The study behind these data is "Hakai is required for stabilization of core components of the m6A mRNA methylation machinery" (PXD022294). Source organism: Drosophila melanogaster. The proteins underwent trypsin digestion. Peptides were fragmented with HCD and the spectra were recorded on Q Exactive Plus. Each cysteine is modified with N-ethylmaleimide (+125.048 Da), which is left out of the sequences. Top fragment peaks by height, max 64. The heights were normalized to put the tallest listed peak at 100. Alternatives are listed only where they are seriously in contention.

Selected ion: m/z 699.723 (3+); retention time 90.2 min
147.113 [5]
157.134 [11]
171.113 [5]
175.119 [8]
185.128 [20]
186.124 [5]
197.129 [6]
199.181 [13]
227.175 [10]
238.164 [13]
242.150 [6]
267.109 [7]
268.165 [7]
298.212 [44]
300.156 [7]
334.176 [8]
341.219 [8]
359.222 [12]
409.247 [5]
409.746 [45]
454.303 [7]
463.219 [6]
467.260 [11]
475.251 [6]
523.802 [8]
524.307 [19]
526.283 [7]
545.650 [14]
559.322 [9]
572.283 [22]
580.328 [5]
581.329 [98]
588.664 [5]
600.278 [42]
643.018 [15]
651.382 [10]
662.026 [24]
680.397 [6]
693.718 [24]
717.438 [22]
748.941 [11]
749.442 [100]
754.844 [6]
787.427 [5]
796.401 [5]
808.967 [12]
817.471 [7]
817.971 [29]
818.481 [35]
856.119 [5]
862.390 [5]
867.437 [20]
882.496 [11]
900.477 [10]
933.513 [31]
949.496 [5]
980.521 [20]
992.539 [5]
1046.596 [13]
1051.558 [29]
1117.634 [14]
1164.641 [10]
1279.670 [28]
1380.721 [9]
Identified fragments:
185.128 → y1+ +R(+10)
298.212 → y2+ +I
524.307 → y4+ +PE
581.329 → y5+ +G
717.438 → y6+ +K(+8)
359.222 → y6++
818.481 → y7+ +T
409.746 → y7++
933.513 → y8+ +D
467.260 → y8++
1046.596 → y9+ +L
523.802 → y9++
1117.634 → y10+ +A
559.322 → y10++
651.382 → y12++ +AI
749.442 → y14++ +PV
817.971 → y15++ +H
882.496 → y16++ +E
588.664 → y16+++
643.018 → y17+++ +Y
992.539 → y18++ +G
662.026 → y18+++
171.113 → b2+ +LG
334.176 → b3+ +Y
463.219 → b4+ +E
600.278 → b5+ +H
796.401 → b7+ +PV
867.437 → b8+ +A
980.521 → b9+ +I
1051.558 → b10+ +A
526.283 → b10++
1164.641 → b11+ +L
1279.670 → b12+ +D
1380.721 → b13+ +T
787.427 → b15++ +K(+8)G
900.477 → b17++ +PE
409.247 → y3-H2O+
808.967 → y15-H2O++
572.283 → a5+
693.718 → precursor-H2O+++
197.129 → internal PV
238.164 → internal TK(+8)
267.109 → internal EH
268.165 → internal PVA
300.156 → internal ALD
Possible peptides:
1. LGYEHPVAIALDTK(+8)GPEIR(+10): secure, 99%
Elemental formula: C82[13C]12H151N19[15N]6O28; Explained intensity: 86%; Bonds covered: 16 of 18; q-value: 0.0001; Source protein: Pyruvate kinase (Pyk, O62619); Position in protein: 105-123; Neutral mass: 2096.147 Da; Stretches of unproven order: P6-V7, P16-E17